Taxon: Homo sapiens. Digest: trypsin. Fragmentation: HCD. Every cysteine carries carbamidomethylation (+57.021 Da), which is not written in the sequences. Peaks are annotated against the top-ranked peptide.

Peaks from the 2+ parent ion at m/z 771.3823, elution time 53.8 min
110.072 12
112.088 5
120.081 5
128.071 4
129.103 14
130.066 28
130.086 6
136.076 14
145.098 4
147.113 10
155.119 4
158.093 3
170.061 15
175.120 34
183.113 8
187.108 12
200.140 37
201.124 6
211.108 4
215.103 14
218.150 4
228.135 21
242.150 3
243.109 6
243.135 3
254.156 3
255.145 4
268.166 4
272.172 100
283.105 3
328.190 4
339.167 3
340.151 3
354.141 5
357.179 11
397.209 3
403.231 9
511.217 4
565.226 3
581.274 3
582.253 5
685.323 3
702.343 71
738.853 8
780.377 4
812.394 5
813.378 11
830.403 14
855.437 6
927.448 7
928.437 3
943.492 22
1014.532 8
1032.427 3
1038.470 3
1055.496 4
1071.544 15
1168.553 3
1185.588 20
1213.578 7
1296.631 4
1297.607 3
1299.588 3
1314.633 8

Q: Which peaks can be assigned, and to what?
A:
175.120 → y1
403.231 → y3
702.343 → y6
830.403 → y7
943.492 → y8
1014.532 → y9
1071.544 → y10
1185.588 → y11
1314.633 → y12
228.135 → b2
357.179 → b3
158.093 → y1-NH3
685.323 → y6-NH3
812.394 → y7-H2O
813.378 → y7-NH3
1168.553 → y11-NH3
1296.631 → y12-H2O
1297.607 → y12-NH3
211.108 → b2-NH3
339.167 → b3-H2O
340.151 → b3-NH3
511.217 → b5-NH3
581.274 → b6-H2O
582.253 → b6-NH3
200.140 → a2
242.150 → internal-LQ
243.109 → internal-NGA
243.135 → internal-LE
112.088 → Imm-R-NH3

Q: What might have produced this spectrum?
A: NLENGALQPSDLDR
Match confidence: 99%
Not ruled out: none

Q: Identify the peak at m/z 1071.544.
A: The signal at m/z 1071.544 is annotated y10: the last 10 residues (GALQPSDLDR), charge 1+.